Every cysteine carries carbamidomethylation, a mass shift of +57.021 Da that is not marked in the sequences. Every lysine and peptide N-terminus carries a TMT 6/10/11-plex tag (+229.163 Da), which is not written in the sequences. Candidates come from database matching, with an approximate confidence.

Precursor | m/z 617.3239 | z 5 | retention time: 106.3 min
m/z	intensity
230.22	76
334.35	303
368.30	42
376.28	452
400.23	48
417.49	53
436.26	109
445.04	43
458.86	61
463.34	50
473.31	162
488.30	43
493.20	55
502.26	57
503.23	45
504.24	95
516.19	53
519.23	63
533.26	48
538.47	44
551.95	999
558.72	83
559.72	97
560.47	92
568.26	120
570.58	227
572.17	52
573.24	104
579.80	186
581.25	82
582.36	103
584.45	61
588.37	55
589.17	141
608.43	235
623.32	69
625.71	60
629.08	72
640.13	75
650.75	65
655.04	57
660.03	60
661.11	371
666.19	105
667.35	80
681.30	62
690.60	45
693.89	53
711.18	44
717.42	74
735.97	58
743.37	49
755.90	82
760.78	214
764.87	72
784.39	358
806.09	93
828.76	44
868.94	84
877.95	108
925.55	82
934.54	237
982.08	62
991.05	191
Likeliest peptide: GIPLAT(ph)GDTS(ph)PEPELLPGAPLPPPK
Certainty: 75%
Runners-up: GIPLATGDT(ph)S(ph)PEPELLPGAPLPPPK (25%)
From protein: Eukaryotic translation initiation factor 3 subunit G (EIF3G, O75821) | Position in protein: 33-57 | Protein's organism: Homo sapiens | Neutral mass: 3081.583 Da
Matched peaks (best match):
334.35 y4++
376.28 y1+
400.23 b2+
473.31 y2+
551.95 y9++
570.58 y3+
608.43 y10++
755.90 b12-H2O++
868.94 b14-H2O++
877.95 b14++
925.55 b15-H2O++ or y16-H3PO4++
934.54 b15++

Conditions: The specimen is from Homo sapiens. Sample conditions: strain: HEK293T; material: cells; extract: phosphopeptide enrichment (Fe-NTA); fraction: 6. The protease used was trypsin. Fragmentation by CID; spectra measured on Orbitrap Fusion Lumos. Fragment tolerance: 0.5 m/z.